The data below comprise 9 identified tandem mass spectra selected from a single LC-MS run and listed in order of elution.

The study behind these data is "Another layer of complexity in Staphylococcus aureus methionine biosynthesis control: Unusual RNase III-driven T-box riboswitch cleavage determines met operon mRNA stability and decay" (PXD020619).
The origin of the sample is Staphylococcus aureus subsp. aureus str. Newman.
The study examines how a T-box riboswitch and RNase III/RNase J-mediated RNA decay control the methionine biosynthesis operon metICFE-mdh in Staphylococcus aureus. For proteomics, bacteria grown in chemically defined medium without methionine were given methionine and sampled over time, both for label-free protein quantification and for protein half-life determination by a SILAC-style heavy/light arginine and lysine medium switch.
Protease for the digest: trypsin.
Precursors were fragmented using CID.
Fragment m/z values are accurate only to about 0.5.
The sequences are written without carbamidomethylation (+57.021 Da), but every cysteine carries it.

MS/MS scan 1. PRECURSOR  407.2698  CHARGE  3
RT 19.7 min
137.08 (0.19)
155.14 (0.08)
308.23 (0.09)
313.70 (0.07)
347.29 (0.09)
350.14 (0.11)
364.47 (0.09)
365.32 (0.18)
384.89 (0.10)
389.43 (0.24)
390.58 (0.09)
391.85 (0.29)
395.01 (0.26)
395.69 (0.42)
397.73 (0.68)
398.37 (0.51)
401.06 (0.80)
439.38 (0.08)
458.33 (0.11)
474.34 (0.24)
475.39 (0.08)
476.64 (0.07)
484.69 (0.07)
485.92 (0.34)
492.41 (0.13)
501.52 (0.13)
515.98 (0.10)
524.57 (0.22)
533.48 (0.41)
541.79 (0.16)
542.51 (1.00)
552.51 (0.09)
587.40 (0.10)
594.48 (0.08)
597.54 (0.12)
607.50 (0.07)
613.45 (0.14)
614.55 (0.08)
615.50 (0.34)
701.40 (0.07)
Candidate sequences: {"K(+8.01)LNQINK(+8.01)PLK(+8.01)": "99%"}
Mods: a heavy SILAC label on K1, a heavy SILAC label on K7 and a heavy SILAC label on K10; Mass error: +0.1 ppm; Explained intensity: 40%; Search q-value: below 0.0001; Organism: Staphylococcus aureus
Matched peaks: y1 at 155.14, y5²⁺ at 308.23, b3-NH3 or y3-H2O at 347.29, b3 at 364.47, y3 at 365.32, b4-H2O at 474.34, y8²⁺ at 485.92, b4 at 492.41, y4 at 501.52, b9-H2O²⁺ at 524.57, b9²⁺ at 533.48, y9²⁺ at 542.51, y5 at 615.50, b6-H2O at 701.40

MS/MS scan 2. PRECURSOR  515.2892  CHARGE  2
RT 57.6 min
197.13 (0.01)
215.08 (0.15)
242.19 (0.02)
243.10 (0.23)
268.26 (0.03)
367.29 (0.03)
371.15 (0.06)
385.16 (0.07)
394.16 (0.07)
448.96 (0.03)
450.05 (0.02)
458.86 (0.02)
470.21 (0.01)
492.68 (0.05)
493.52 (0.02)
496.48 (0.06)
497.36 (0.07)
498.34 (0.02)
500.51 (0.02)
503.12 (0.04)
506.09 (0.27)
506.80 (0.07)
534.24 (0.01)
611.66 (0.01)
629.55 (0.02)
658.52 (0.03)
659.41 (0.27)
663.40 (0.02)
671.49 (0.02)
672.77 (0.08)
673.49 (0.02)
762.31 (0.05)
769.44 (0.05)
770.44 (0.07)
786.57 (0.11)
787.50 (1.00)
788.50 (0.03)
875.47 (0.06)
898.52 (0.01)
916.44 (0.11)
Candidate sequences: {"LEQYEVLK(+8.01)": "99%"}
Mods: a heavy SILAC label on K8; Mass error: +0.5 ppm; Explained intensity: 77%; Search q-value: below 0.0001; Organism: Staphylococcus aureus
Matched peaks: a2 at 215.08, b2 at 243.10, y2 at 268.26, y3 at 367.29, b3 at 371.15, y6²⁺ at 394.16, y4 at 496.48, p-H2O²⁺ at 506.09, b4 at 534.24, y5 at 659.41, b5 at 663.40, b6 at 762.31, y6-H2O at 769.44, y6-NH3 at 770.44, y6 at 787.50, y6 isotope at 788.50, b7 at 875.47, y7-H2O at 898.52, y7 at 916.44

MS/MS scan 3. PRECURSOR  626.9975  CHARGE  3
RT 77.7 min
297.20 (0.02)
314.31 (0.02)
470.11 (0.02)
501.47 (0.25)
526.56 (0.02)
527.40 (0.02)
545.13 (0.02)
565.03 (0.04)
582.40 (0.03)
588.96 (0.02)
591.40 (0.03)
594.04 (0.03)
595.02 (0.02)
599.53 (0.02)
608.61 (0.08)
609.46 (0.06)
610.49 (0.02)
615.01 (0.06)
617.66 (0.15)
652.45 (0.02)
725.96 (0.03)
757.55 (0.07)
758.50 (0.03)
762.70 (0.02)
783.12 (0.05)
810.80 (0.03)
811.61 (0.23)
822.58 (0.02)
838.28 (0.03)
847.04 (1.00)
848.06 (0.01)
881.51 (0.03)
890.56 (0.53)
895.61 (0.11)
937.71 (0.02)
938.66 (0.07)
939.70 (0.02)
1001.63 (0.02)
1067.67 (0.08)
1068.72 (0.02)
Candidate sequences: {"VSAGNFEEVAIDNEK(+8.01)LK(+8.01)": "90%"}
Mods: a heavy SILAC label on K15 and a heavy SILAC label on K17; Mass error: +0.1 ppm; Explained intensity: 56%; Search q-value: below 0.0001; Organism: Staphylococcus aureus
Matched peaks: b4-H2O at 297.20, y12²⁺ at 725.96, y13²⁺ at 783.12, y14²⁺ at 811.61, y15²⁺ at 847.04, y16-H2O²⁺ at 881.51, y16²⁺ at 890.56

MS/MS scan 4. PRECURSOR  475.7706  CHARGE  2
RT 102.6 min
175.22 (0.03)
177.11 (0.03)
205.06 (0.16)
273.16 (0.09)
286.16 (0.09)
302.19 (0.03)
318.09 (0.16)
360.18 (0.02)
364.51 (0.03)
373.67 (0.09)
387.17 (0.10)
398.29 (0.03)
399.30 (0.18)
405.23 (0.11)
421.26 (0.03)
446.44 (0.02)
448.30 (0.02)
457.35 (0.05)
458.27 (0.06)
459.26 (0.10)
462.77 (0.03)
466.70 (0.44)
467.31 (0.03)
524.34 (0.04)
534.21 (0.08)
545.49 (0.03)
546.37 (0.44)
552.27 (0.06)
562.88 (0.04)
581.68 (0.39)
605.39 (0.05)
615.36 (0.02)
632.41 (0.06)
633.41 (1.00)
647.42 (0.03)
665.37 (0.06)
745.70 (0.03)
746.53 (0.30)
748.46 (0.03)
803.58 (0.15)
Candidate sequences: {"FGLSFLTR(+10.01)": "99%"}
Mods: a heavy SILAC label on R8; Mass error: +0.6 ppm; Explained intensity: 75%; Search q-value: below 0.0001; Organism: Staphylococcus aureus
Matched peaks: a2 at 177.11, b2 at 205.06, y2 at 286.16, b3 at 318.09, y6²⁺ at 373.67, b4-H2O at 387.17, y3 at 399.30, b4 at 405.23, p-H2O²⁺ at 466.70, a5 at 524.34, b5-H2O at 534.21, y4 at 546.37, b5 at 552.27, y5-H2O at 615.36, y5 at 633.41, b6-H2O at 647.42, b6 at 665.37, y6 at 746.53, b7-H2O at 748.46, y7 at 803.58

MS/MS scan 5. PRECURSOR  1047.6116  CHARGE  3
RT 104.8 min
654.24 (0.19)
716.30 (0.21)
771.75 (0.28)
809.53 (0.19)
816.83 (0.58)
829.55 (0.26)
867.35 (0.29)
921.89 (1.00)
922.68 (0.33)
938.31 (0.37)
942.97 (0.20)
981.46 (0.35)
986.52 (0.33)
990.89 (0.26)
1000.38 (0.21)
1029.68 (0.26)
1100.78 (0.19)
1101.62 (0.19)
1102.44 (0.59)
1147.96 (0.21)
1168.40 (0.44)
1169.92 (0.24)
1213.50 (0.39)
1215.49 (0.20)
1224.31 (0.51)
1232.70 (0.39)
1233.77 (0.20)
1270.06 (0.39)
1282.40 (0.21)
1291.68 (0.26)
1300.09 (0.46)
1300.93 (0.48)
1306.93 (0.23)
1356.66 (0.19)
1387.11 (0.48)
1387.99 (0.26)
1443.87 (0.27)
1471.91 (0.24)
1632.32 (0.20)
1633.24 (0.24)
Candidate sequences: {"TVEVLK(+8.01)QDQNK(+8.01)PLPVEHQVLIIYALTK(+8.01)": "99%"}
Mods: a heavy SILAC label on K6, a heavy SILAC label on K11 and a heavy SILAC label on K27; Mass error: +1.9 ppm; Explained intensity: 55%; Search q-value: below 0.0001; Organism: Staphylococcus aureus
Matched peaks: y11²⁺ at 654.24, b20³⁺ at 771.75, b21³⁺ at 809.53, y14²⁺ at 816.83, b8 or y16²⁺ at 921.89, y24³⁺ at 938.31, y8 at 942.97, b17²⁺ at 986.52, b20-H2O²⁺ at 1147.96, y20²⁺ at 1168.40, y10 at 1169.92, b21²⁺ at 1213.50, y21²⁺ at 1232.70, b22²⁺ at 1270.06, y22-H2O²⁺ at 1291.68, b11 at 1300.09, y11 at 1306.93, b24²⁺ at 1387.11, y14 at 1632.32, y14 isotope at 1633.24

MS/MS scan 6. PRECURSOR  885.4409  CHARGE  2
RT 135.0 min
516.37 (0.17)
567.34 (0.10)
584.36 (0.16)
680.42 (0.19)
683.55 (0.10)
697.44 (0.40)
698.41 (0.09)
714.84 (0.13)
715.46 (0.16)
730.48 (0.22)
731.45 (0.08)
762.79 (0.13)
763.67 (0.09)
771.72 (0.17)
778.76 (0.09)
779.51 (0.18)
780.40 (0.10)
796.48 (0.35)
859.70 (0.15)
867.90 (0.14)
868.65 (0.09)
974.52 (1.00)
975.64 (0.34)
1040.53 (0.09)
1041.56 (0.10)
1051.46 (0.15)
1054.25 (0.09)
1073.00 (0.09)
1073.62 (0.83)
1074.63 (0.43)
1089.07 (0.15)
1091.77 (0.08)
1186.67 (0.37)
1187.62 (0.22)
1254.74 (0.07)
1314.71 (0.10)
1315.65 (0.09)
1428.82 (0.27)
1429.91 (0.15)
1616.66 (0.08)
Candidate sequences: {"DLINQLVDEDVTEMK(+8.01)": "99%"}
Mods: a heavy SILAC label on K15; Mass error: +1.6 ppm; Explained intensity: 79%; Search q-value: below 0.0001; Organism: Staphylococcus aureus
Matched peaks: y4 at 516.37, b5-NH3 at 567.34, b5 at 584.36, b6-NH3 at 680.42, b6 at 697.44, b6 isotope at 698.41, y12²⁺ at 714.84, y6 at 730.48, y6 isotope at 731.45, y13²⁺ at 771.72, b7-NH3 at 779.51, b7-NH3 isotope at 780.40, b7 at 796.48, y8 at 974.52, y8 isotope at 975.64, b9 at 1040.53, y9 at 1073.62, y9 isotope at 1074.63, y10 at 1186.67, y10 isotope at 1187.62, b11 at 1254.74, y11 at 1314.71, y11 isotope at 1315.65, y12 at 1428.82, y12 isotope at 1429.91

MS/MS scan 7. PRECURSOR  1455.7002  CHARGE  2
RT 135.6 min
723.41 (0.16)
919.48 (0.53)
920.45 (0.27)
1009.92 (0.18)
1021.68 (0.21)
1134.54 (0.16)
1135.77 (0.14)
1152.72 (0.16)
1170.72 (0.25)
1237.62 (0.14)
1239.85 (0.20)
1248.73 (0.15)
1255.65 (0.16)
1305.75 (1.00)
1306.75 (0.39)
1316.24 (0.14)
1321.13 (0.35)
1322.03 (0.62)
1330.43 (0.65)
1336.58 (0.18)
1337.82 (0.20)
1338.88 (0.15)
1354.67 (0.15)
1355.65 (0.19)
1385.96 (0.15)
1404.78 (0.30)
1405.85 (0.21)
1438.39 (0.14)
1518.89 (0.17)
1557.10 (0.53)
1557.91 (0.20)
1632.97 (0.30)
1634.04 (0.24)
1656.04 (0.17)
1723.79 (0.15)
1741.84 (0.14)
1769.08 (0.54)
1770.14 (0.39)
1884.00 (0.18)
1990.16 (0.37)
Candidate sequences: {"FYTEEGNWDLVGNNTPVFFFR(+10.01)DPK(+8.01)": "90%"}
Mods: a heavy SILAC label on R21 and a heavy SILAC label on K24; Mass error: +2.7 ppm; Explained intensity: 40%; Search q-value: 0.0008
Matched peaks: y9-H2O at 1152.72, y9 at 1170.72, b10-H2O at 1237.62, b10 at 1255.65, b22²⁺ at 1330.43, b11-H2O at 1336.58, b11-NH3 at 1337.82, b11-NH3 isotope at 1338.88, b11 at 1354.67, y11 at 1385.96, y13 at 1557.10, y13 isotope at 1557.91, y14 at 1656.04, b15-NH3 at 1723.79, y15 at 1769.08, y15 isotope at 1770.14, y16 at 1884.00

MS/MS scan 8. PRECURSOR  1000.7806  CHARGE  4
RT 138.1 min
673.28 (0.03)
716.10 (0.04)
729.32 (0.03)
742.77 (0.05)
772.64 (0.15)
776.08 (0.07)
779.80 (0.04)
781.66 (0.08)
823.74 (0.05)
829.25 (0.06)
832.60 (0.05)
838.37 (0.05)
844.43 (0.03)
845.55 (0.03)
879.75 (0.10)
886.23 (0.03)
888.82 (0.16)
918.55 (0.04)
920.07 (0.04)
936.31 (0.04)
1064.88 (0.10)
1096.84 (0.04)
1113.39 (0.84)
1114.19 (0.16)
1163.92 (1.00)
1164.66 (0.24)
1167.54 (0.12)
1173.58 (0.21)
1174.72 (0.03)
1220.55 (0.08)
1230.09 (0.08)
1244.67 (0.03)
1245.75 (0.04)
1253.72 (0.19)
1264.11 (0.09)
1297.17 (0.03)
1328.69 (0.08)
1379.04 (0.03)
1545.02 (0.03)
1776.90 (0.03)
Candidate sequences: {"LEAGLPLHGQDLTESITPYEGGIAFASK(+8.01)PLIDADFIGK(+8.01)": "90%"}
Mods: a heavy SILAC label on K28 and a heavy SILAC label on K38; Mass error: +2.0 ppm; Explained intensity: 60%; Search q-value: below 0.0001; Organism: Staphylococcus aureus
Matched peaks: b13²⁺ at 673.28, b15-H2O²⁺ at 772.64, b15²⁺ at 781.66, b17-H2O²⁺ or y25-H2O³⁺ at 879.75, y18²⁺ at 918.55, y20²⁺ at 1064.88, y21²⁺ at 1113.39, y22²⁺ at 1163.92, b12 at 1244.67, y36³⁺ at 1253.72, y24²⁺ or b36³⁺ at 1264.11, b13-NH3 or y25²⁺ at 1328.69, y26²⁺ at 1379.04

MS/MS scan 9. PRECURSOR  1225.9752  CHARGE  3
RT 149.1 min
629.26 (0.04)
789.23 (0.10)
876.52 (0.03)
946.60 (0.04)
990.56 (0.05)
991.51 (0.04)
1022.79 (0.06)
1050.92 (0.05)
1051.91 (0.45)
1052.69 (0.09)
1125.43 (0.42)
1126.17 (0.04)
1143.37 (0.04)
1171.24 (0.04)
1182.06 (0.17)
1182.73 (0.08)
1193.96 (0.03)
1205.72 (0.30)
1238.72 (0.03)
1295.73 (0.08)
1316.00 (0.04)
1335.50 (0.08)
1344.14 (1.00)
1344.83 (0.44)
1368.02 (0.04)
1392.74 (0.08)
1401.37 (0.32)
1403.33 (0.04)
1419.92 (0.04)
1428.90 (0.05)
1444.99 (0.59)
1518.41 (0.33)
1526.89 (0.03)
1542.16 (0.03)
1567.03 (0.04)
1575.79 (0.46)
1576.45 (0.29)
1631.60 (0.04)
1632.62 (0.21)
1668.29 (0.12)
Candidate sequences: {"GADVAIDFSNPNLLFPLLDEDFHLPLVVATTGEK(+8.01)": "90%"}
Mods: a heavy SILAC label on K34; Mass error: +2.0 ppm; Explained intensity: 47%; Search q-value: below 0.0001; Organism: Staphylococcus aureus
Matched peaks: b8 at 789.23, b9 at 876.52, y17²⁺ at 946.60, b10 at 990.56, b10 isotope at 991.51, y10 at 1022.79, y28³⁺ at 1050.92, y19²⁺ at 1051.91, y20²⁺ at 1125.43, y21²⁺ at 1182.06, y24²⁺ at 1344.14, y13 at 1419.92, y28²⁺ at 1575.79, b31²⁺ at 1668.29